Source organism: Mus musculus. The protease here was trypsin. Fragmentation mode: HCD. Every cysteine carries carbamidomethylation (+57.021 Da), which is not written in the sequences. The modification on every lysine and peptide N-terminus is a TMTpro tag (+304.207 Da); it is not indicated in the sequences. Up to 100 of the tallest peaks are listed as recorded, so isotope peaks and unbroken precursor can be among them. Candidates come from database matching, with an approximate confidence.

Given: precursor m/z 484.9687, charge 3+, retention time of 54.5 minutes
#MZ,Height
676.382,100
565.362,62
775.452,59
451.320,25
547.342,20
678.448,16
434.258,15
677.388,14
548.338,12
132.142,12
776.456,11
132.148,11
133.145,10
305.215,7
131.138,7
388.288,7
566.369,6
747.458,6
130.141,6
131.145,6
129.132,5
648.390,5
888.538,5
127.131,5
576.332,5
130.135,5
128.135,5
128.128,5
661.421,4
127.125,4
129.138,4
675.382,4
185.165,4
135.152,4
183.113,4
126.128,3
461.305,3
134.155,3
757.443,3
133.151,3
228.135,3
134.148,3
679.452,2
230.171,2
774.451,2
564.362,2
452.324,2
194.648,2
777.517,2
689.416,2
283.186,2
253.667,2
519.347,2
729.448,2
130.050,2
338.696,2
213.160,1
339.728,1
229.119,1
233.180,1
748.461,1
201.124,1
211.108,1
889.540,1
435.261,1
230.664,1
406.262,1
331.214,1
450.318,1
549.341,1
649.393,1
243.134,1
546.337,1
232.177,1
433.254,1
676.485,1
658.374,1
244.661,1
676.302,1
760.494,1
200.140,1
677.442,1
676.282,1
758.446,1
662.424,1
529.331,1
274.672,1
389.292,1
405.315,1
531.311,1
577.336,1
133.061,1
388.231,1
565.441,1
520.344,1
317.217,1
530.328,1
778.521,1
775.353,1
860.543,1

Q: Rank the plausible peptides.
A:
  EIEVLNK | confident, 98%

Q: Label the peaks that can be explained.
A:
- tag reporter, 126.128
- tag reporter, 127.125
- tag reporter, 127.131
- tag reporter, 128.128
- tag reporter, 128.135
- tag reporter, 129.132
- tag reporter, 129.138
- tag reporter, 130.135
- tag reporter, 130.141
- tag reporter, 131.138
- tag reporter, 131.145
- tag reporter, 132.142
- tag reporter, 132.148
- tag reporter, 133.145
- tag reporter, 133.151
- tag reporter, 134.148
- tag reporter, 134.155
- tag reporter, 135.152
- internal VL-CO, 185.165
- internal LN-CO, 200.140
- internal EV-CO, 201.124
- internal EV-H2O, 211.108
- internal VL, 213.160
- internal LN, 228.135
- internal EV, 229.119
- internal IE, 243.134
- y2-NH3(2+), 274.672
- y2(2+), 283.186
- cleaved tag, 305.215
- y3-NH3(2+), 331.214
- y3(2+), 339.728
- a1, 406.262
- b1, 434.258
- b1 13C, 435.261
- y1, 451.320
- y1 13C, 452.324
- a2, 519.347
- b2-H2O, 529.331
- b2, 547.342
- y2-NH3, 548.338
- y2-NH3 13C, 549.341
- y2, 565.362
- y2 13C, 566.369
- a3, 648.390
- a3 13C, 649.393
- b3-H2O, 658.374
- y3-NH3, 661.421
- y3-NH3 13C, 662.424
- b3, 676.382
- b3 13C, 677.388
- y3, 678.448
- y3 13C, 679.452
- a4, 747.458
- a4 13C, 748.461
- b4-H2O, 757.443
- b4-H2O 13C, 758.446
- y4-NH3, 760.494
- b4, 775.452
- b4 13C, 776.456
- y4, 777.517
- y4 13C, 778.521
- a5, 860.543
- b5, 888.538
- b5 13C, 889.540

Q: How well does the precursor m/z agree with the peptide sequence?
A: With a calculated m/z of 484.9688, the error comes to -0.1 ppm.

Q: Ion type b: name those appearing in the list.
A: b1, b2, b3, b4 and b5.